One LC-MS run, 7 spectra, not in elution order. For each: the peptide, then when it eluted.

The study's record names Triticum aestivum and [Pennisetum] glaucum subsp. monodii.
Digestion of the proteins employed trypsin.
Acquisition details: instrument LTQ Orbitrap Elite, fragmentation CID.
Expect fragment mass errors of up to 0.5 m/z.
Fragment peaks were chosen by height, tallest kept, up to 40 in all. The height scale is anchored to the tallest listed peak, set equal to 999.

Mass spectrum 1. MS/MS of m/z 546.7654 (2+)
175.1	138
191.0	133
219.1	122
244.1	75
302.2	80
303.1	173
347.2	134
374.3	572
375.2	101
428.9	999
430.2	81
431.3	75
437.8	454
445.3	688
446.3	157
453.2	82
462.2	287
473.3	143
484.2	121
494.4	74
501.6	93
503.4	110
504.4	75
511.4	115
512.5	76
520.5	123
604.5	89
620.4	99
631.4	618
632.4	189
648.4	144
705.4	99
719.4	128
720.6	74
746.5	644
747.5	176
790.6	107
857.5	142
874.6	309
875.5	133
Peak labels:
m/z 175.1: y1 +R
m/z 303.1: y2 +Q
m/z 374.3: y3 +A
m/z 445.3: y4 +A
m/z 631.4: y5 +W
m/z 746.5: y6 +D
m/z 874.6: y7 +Q
m/z 437.8: y7++
m/z 473.3: y8++ +A
m/z 219.1: b2 +FA
m/z 347.2: b3 +Q
m/z 462.2: b4 +D
m/z 648.4: b5 +W
m/z 719.4: b6 +A
m/z 790.6: b7 +A
m/z 857.5: y7-NH3
m/z 428.9: y7-H2O++
m/z 191.0: a2
m/z 375.2: y3 isotope
m/z 446.3: y4 isotope
m/z 632.4: y5 isotope
m/z 720.6: b6 isotope
m/z 747.5: y6 isotope
m/z 875.5: y7 isotope
Top hit: FAQDWAAQR
Confidence in the match: high
Retention time: 63.4 min

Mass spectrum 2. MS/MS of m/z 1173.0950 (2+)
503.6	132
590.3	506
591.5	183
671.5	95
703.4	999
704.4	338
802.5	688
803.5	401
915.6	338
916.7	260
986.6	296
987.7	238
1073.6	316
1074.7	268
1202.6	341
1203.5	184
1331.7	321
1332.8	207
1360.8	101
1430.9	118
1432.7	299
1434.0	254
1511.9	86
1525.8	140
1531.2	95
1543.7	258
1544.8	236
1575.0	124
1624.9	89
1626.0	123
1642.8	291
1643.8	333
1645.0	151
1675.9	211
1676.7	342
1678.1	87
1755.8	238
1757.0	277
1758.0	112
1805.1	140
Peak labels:
m/z 590.3: y6
m/z 703.4: y7 +I
m/z 802.5: y8 +V
m/z 915.6: y9 +L
m/z 986.6: y10 +A
m/z 1073.6: y11 +S
m/z 1202.6: y12 +E
m/z 1331.7: y13 +E
m/z 1432.7: y14 +T
m/z 1675.9: y16 +DQ
m/z 1543.7: b14
m/z 1642.8: b15 +V
m/z 1755.8: b16 +I
m/z 1525.8: b14-H2O
m/z 1624.9: b15-H2O
m/z 591.5: y6 isotope
m/z 704.4: y7 isotope
m/z 803.5: y8 isotope
m/z 1074.7: y11 isotope
m/z 1203.5: y12 isotope
m/z 1332.8: y13 isotope
m/z 1544.8: b14 isotope
m/z 1643.8: b15 isotope
m/z 1757.0: b16 isotope
Top hit: IAEDLQDQTEESALVISGITGR
Confidence in the match: high
Retention time: 98.2 min

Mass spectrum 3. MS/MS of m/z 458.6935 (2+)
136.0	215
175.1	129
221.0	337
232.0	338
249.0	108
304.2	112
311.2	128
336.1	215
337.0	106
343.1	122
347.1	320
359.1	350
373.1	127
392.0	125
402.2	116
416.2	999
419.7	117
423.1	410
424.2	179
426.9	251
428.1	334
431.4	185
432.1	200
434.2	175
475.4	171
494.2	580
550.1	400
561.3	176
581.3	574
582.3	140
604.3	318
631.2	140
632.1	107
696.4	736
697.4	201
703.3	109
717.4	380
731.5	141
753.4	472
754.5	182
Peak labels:
m/z 175.1: y1 +R
m/z 232.0: y2 +G
m/z 347.1: y3 +D
m/z 494.2: y4 +F
m/z 581.3: y5 +S
m/z 696.4: y6 +D
m/z 753.4: y7 +G
m/z 221.0: b2 +YG
m/z 336.1: b3 +D
m/z 423.1: b4 +S
m/z 582.3: y5 isotope
m/z 697.4: y6 isotope
m/z 754.5: y7 isotope
Top hit: YGDSFDGR
Confidence in the match: high
Retention time: 55.4 min

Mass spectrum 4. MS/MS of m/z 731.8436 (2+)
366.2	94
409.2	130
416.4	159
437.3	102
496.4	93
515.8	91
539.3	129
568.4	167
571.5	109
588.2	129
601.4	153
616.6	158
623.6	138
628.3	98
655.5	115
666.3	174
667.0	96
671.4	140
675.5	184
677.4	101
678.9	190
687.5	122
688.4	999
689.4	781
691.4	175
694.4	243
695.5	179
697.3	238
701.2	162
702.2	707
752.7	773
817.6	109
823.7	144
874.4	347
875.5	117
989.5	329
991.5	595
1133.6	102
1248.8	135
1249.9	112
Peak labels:
m/z 416.4: y3 +LQR
m/z 601.4: y5 +GQ
m/z 688.4: y6 +S
m/z 817.6: y7 +E
m/z 409.2: y7++
m/z 874.4: y8 +G
m/z 989.5: y9 +D
m/z 1133.6: y11 +GS
m/z 675.5: y13++ +TD
m/z 671.4: y6-NH3
m/z 628.3: b7-H2O
m/z 875.5: y8 isotope
Top hit: ITDGSDGESGQLQR
Confidence in the match: high
Retention time: 53.4 min

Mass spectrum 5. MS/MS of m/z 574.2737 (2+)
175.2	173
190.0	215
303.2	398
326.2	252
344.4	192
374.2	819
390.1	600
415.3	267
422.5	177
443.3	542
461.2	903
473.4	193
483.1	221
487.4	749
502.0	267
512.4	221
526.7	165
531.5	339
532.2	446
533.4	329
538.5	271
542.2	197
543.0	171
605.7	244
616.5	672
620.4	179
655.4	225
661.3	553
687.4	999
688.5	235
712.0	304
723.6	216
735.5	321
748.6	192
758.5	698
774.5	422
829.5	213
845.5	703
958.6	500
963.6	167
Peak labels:
m/z 175.2: y1 +R
m/z 303.2: y2 +Q
m/z 374.2: y3 +A
m/z 487.4: y4 +L
m/z 616.5: y5 +E
m/z 687.4: y6 +A
m/z 344.4: y6++
m/z 758.5: y7 +A
m/z 829.5: y8 +A
m/z 415.3: y8++
m/z 958.6: y9 +E
m/z 190.0: b1 +(ac)-M(ox)
m/z 390.1: b3 +EA
m/z 461.2: b4 +A
m/z 532.2: b5 +A
m/z 661.3: b6 +E
m/z 774.5: b7 +L
m/z 845.5: b8 +A
m/z 443.3: b4-H2O
m/z 688.5: y6 isotope
Top hit: (ac)-M(ox)EAAAELAQR
Confidence in the match: high
Retention time: 71.9 min

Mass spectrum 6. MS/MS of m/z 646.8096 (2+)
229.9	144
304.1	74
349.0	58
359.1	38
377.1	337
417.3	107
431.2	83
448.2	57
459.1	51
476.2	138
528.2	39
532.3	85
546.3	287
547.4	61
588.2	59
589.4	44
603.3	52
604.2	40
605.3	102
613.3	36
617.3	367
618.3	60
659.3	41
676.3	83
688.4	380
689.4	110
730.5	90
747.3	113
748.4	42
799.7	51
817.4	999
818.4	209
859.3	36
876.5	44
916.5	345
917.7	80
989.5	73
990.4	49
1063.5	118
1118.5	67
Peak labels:
m/z 304.1: y2 +ER
m/z 417.3: y3 +L
m/z 546.3: y4 +E
m/z 617.3: y5 +A
m/z 688.4: y6 +A
m/z 817.4: y7 +E
m/z 916.5: y8 +V
m/z 1063.5: y9 +F
m/z 532.3: y9++
m/z 229.9: b2 +DN
m/z 377.1: b3 +F
m/z 476.2: b4 +V
m/z 605.3: b5 +E
m/z 676.3: b6 +A
m/z 747.3: b7 +A
m/z 876.5: b8 +E
m/z 989.5: b9 +L
m/z 1118.5: b10 +E
m/z 528.2: y4-H2O
m/z 359.1: b3-H2O
m/z 459.1: b4-NH3
m/z 588.2: b5-NH3
m/z 659.3: b6-NH3
m/z 859.3: b8-NH3
m/z 349.0: a3
m/z 448.2: a4
m/z 547.4: y4 isotope
m/z 618.3: y5 isotope
m/z 689.4: y6 isotope
m/z 748.4: b7 isotope
m/z 818.4: y7 isotope
m/z 917.7: y8 isotope
m/z 990.4: b9 isotope
Top hit: DNFVEAAELER
Confidence in the match: high
Retention time: 79.1 min

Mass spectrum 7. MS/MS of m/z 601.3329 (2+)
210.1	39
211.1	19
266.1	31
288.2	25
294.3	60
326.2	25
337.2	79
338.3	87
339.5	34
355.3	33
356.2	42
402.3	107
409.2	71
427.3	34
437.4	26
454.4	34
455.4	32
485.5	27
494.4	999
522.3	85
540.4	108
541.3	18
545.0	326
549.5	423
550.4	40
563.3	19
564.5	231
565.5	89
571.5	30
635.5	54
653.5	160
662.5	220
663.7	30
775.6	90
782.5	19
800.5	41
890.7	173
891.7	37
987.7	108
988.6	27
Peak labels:
m/z 288.2: y2 +LR
m/z 402.3: y3 +N
m/z 549.5: y4 +F
m/z 662.5: y5 +L
m/z 775.6: y6 +L
m/z 890.7: y7 +D
m/z 987.7: y8 +P
m/z 494.4: y8++
m/z 545.0: y9++ +T
m/z 427.3: b4
m/z 540.4: b5 +L
m/z 653.5: b6 +L
m/z 800.5: b7 +F
m/z 294.3: b3-H2O
m/z 409.2: b4-H2O
m/z 522.3: b5-H2O
m/z 635.5: b6-H2O
m/z 782.5: b7-H2O
m/z 541.3: b5 isotope
m/z 550.4: y4 isotope
m/z 663.7: y5 isotope
m/z 891.7: y7 isotope
m/z 988.6: y8 isotope
Top hit: (ac)-ATPDLLFNLR
Confidence in the match: high
Retention time: 108.8 min